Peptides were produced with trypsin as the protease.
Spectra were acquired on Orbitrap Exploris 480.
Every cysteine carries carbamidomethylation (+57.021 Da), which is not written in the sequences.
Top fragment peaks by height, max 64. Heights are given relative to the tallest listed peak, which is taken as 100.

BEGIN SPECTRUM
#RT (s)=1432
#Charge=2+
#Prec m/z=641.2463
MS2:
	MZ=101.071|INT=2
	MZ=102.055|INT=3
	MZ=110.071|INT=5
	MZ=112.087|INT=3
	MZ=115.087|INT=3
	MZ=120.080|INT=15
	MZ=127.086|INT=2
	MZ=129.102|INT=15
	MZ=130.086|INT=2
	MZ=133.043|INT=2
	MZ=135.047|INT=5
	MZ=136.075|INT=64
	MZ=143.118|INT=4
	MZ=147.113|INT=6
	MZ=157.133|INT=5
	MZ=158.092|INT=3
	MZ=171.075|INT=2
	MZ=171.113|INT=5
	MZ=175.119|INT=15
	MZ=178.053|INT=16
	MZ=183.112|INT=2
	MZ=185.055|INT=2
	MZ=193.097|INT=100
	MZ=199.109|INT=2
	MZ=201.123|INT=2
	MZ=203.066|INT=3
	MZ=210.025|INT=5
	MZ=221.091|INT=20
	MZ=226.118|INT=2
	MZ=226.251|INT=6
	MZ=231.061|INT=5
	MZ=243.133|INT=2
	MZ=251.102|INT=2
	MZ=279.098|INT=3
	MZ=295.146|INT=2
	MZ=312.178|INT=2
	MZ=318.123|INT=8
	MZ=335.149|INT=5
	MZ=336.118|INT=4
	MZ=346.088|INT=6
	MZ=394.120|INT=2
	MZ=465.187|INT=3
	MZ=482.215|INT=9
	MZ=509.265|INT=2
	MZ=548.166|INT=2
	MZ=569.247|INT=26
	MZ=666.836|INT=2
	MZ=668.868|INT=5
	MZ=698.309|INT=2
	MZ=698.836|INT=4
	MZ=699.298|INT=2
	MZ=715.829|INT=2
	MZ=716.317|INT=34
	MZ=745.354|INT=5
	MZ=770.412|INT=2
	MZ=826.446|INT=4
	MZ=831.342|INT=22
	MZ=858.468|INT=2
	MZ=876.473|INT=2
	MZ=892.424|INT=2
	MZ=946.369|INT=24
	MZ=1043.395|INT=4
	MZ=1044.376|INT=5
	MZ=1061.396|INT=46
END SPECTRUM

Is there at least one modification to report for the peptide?
Modifications to report: none.

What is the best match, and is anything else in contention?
{"GYDDDFSFCR": 0.99}

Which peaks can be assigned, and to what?
112.087: immonium R-17
120.080: immonium F
133.043: immonium C(cam)
136.075: immonium Y
158.092: y1-17
175.119: y1
193.097: a2
203.066: internal DD-28
221.091: b2
231.061: internal DD
251.102: internal YD-28
279.098: internal YD
318.123: y2-17
335.149: y2
336.118: b3
346.088: internal DDD
465.187: y3-17
482.215: y3
548.166: b5-18
569.247: y4
698.309: y5-18
716.317: y5
831.342: y6
946.369: y7
1043.395: y8-18
1044.376: y8-17
1061.396: y8

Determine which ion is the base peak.
Identity of m/z 193.097: a2 - the first 2 residues (GY), charge 1+, minus CO.

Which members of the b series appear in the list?
b2 and b3.

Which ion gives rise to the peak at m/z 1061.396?
Identity of m/z 1061.396: y8 - the last 8 residues (DDDFSFCR), charge 1+.